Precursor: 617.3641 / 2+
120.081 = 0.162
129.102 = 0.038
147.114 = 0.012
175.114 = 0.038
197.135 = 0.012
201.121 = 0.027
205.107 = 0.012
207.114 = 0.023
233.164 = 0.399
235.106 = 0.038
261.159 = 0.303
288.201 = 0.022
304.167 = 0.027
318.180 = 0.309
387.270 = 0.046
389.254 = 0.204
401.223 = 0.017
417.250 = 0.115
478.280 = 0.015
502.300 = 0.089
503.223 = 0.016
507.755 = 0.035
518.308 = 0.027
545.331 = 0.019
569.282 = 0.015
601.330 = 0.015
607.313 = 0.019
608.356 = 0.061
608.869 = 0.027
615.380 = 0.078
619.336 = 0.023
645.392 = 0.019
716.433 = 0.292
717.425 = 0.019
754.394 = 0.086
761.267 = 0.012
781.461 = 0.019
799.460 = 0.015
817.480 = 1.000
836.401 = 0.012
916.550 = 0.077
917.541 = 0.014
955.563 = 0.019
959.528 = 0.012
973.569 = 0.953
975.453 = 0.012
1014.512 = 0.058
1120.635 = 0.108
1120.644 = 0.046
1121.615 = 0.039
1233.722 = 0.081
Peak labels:
imm. F	120.081
internal VT	201.121
a2	233.164
b2	261.159
y2	288.201
internal FGV	304.167
b3	318.180
y3	387.270
a4	389.254
b4	417.250
y9-18(2+)	478.280
y4	502.300
b6-18	601.330
parent-18(2+)	608.356
y5	615.380
b6	619.336
y6	716.433
y7-18	799.460
y7	817.480
y8	916.550
y9-18	955.563
y9	973.569
y10	1120.635
parent	1233.722
Assignment: LFGVTTLDVLR
Match confidence: 90%
Alternatives: LFGVTTLDIVR 5%
More than one sequence is compatible with the scan.
Modified residues: none | Elemental formula: C57H96N14O16 | Calculated mass: 1232.7129 Da | Mass error: +0.6 ppm | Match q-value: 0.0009 | Order not fixed by the main ion series: L10-R11

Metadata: Experimental condition: organism: Schwanniomyces etchellsii; strain: CECT 11406; material: yeast cells. The peptides result from digestion with trypsin. Instrument of acquisition: TripleTOF 6600+.